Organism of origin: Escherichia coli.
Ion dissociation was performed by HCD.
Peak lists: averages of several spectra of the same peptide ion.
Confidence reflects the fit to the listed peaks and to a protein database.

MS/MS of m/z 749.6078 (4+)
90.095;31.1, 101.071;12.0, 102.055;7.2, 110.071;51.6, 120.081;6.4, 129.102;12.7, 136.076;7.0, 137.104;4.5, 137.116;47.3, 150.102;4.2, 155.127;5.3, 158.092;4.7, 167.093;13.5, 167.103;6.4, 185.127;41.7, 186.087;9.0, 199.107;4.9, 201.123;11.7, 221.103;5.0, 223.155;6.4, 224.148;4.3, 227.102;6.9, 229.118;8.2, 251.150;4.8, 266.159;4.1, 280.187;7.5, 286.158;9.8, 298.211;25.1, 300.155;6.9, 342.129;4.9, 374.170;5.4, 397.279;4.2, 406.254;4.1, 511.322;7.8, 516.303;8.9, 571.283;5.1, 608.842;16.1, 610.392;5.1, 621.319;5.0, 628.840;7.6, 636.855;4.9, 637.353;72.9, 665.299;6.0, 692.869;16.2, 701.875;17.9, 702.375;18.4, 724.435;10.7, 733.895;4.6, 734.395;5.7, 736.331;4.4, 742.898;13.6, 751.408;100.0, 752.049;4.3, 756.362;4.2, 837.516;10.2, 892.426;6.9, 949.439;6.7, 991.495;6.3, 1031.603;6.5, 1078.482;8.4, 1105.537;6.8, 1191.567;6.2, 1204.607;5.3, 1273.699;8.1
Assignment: NAATTAQTGGVQVSTMTHTM(+15.99)QEIATSSQK, speculative; else NAATTAQTGGVQVSTM(+15.99)THTMQEIATSSQK, speculative
Annotated peaks, assuming the first:
m/z 110.071: Imm-H
m/z 129.102: y_1-H2O
m/z 101.071: Imm-Q
m/z 186.087: b_2
m/z 102.055: Imm-E
m/z 991.495: y_9
m/z 734.395: y_7
m/z 621.319: y_6
m/z 158.092: a_2